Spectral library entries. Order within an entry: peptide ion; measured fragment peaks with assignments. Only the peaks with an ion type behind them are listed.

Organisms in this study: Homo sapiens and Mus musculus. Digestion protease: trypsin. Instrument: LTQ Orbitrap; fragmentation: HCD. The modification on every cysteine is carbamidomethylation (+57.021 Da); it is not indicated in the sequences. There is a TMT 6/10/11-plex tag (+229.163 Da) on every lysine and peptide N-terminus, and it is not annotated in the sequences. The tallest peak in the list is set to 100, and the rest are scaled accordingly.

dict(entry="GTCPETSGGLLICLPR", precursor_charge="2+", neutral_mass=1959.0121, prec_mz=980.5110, peakList=[
    (133.043,8,"Imm-C(cam)"),
    (158.092,9,"y1-NH3"),
    (175.118,22,"y1"),
    (230.170,100,"tag ion"),
    (255.144,35,"y2-NH3"),
    (259.196,6,"a1"),
    (272.171,28,"y2"),
    (287.191,24,"b1"),
    (310.139,7,"int. PET-H2O"),
    (328.150,8,"int. PET"),
    (360.244,22,"a2"),
    (368.228,6,"y3-NH3"),
    (385.255,9,"y3"),
    (388.238,27,"b2"),
    (520.274,43,"a3"),
    (545.285,8,"y4"),
    (548.269,37,"b3"),
    (658.368,7,"y5"),
    (746.367,8,"a5"),
    (774.363,19,"b5"),
    (875.410,8,"b6"),
    (998.575,9,"y9"),
    (999.582,10,"y9 iso1"),
    (1076.484,32,"b9"),
    (1077.487,32,"b9 iso1"),
    (1085.608,10,"y10"),
    (1086.614,13,"y10 iso1"),
    (1161.568,10,"a10"),
    (1162.576,11,"a10 iso1"),
    (1186.656,11,"y11"),
    (1189.567,17,"b10"),
    (1302.646,7,"b11"),
    (1412.749,17,"y13")
])
Confidence: very high

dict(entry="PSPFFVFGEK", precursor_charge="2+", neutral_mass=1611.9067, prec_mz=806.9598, peakList=[
    (120.081,14,"Imm-F"),
    (230.170,100,"tag ion"),
    (376.275,35,"y1"),
    (386.259,16,"a2"),
    (392.196,10,"int. PFF"),
    (414.254,21,"b2"),
    (505.317,4,"y2"),
    (562.339,19,"y3"),
    (630.380,10,"a4"),
    (658.374,13,"b4"),
    (709.406,24,"y4"),
    (876.512,8,"a6"),
    (904.510,9,"b6"),
    (955.543,7,"y6"),
    (1023.584,3,"a7"),
    (1051.579,5,"b7"),
    (1108.603,3,"b8"),
    (1199.663,14,"y8"),
    (1237.642,4,"b9")
])
Confidence: very high

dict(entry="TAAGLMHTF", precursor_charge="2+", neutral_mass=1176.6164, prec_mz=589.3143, peakList=[
    (110.071,77,"Imm-H"),
    (120.081,6,"Imm-F"),
    (166.086,5,"y1"),
    (211.118,2,"int. HT-CO"),
    (221.102,2,"int. HT-H2O"),
    (230.170,32,"tag ion"),
    (239.113,12,"int. HT"),
    (241.111,2,"int. MH-CO"),
    (267.133,4,"y2"),
    (269.106,9,"int. MH"),
    (303.222,3,"a1"),
    (331.217,8,"b1"),
    (374.260,2,"a2"),
    (386.181,16,"y3-H2O"),
    (402.254,9,"b2"),
    (404.192,3,"y3"),
    (445.297,2,"a3"),
    (456.251,2,"b7²⁺"),
    (473.292,12,"b3"),
    (497.769,2,"b8-H2O²⁺"),
    (506.775,4,"b8²⁺"),
    (517.222,2,"y4-H2O"),
    (530.313,64,"b4"),
    (580.309,5,"p-H2O²⁺"),
    (615.401,31,"a5"),
    (643.396,100,"b5"),
    (746.441,9,"a6"),
    (774.436,57,"b6")
])
Confidence: very high